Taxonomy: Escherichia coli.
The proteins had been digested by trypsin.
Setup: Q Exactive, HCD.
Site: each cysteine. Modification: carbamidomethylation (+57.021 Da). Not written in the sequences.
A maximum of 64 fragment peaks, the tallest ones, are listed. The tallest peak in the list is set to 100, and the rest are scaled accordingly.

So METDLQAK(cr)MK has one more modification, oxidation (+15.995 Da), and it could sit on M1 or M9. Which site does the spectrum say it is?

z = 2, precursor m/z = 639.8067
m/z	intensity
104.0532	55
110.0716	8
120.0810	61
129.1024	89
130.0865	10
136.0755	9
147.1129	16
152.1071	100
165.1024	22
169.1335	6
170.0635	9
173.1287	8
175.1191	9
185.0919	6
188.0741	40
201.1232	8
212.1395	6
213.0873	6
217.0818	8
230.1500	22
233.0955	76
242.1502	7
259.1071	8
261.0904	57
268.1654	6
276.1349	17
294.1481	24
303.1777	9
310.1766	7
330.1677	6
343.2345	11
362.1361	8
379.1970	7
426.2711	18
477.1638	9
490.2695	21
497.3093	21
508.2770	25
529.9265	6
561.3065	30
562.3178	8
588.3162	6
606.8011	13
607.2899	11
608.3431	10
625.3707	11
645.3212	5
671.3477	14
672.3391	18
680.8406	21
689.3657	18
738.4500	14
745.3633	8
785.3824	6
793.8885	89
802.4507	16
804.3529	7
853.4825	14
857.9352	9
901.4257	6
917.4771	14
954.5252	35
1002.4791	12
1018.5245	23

Placement on M9 fits b2 at 261.0904, y2 at 294.1481 and y4 at 561.3065; placement on M1 does not. site: M9 | peptide: METDLQAK(cr)M(ox)K.

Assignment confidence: near certain
What each peak is:
immonium M: 104.0532
y1-H2O: 129.1024
y1-NH3: 130.0865
y1: 147.1129
y2-CH4SO: 230.1500
a2: 233.0955
b2: 261.0904
y2: 294.1481
internal-TDL: 330.1677
b3: 362.1361
y3-CH4SO: 426.2711
b4: 477.1638
y3: 490.2695
y4-CH4SO: 497.3093
y4: 561.3065
y5-CH4SO: 625.3707
y5-NH3: 672.3391
y5: 689.3657
y6-CH4SO: 738.4500
y6: 802.4507
y7-CH4SO: 853.4825
y7: 917.4771
y8-CH4SO: 954.5252
y8: 1018.5245